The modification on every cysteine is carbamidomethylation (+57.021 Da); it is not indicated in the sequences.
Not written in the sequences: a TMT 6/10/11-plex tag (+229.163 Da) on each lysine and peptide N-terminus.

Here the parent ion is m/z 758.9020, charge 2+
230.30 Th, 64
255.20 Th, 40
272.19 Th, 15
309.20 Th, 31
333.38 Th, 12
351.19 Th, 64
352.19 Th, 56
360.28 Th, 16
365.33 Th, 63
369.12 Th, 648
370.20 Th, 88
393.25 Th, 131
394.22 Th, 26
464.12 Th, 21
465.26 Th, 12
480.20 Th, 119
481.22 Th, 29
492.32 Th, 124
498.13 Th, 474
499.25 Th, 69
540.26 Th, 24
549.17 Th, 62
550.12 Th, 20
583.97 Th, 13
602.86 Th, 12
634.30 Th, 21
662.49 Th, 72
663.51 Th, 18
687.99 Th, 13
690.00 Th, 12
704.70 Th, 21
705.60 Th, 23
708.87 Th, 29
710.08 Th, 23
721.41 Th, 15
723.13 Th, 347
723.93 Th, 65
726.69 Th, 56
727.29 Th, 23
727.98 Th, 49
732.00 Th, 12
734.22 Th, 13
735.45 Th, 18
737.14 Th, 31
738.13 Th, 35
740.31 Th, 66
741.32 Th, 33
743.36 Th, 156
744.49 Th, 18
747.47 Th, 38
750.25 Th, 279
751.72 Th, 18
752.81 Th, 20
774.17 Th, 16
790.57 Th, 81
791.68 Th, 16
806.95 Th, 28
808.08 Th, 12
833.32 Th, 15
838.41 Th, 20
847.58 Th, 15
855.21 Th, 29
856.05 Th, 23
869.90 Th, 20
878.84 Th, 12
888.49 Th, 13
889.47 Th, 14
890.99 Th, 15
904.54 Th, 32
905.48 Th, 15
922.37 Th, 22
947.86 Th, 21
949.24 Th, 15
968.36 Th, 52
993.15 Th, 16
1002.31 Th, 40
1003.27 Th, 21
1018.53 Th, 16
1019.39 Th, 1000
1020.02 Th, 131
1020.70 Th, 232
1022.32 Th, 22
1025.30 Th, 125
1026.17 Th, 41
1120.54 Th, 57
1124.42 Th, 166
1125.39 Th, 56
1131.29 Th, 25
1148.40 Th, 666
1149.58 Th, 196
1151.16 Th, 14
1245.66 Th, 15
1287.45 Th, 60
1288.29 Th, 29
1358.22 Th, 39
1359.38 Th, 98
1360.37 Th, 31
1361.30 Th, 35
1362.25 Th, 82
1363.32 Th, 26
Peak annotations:
369.12: y3
498.13: y4
727.29: y6
855.21: y7
968.36: y8
1025.30: y9
1124.42: y10
393.25: b1
492.32: b2
549.17: b3
662.49: b4
790.57: b5
904.54: b6
1019.39: b7
1148.40: b8
351.19: y3-H2O
480.20: y4-H2O
1002.31: b7-NH3
464.12: a2
634.30: a4
370.20: y3 13C
394.22: b1 13C
499.25: y4 13C
550.12: b3 13C
663.51: b4 13C
791.68: b5 13C
905.48: b6 13C
1003.27: b7-NH3 13C
1026.17: y9 13C
1125.39: y10 13C
1149.58: b8 13C
Peptide call: YVGLQNDEPPR (confident)
Monoisotopic mass: 1515.7884 Da | Error: +0.7 ppm | Explained intensity: 60% | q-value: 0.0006 | Stretches of unproven order: P9-R11

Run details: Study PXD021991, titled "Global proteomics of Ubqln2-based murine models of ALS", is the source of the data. The study's record names Homo sapiens and Mus musculus. Experimental condition: material: hippocampus; tmt channels: Ubqln2 knockout and wild type littermates mixed; method: TMT10-plex SPS-MS3, Orbitrap Fusion; fraction: 1. Digest: trypsin. Peptides were fragmented with CID. Expect fragment mass errors of up to 0.5 m/z.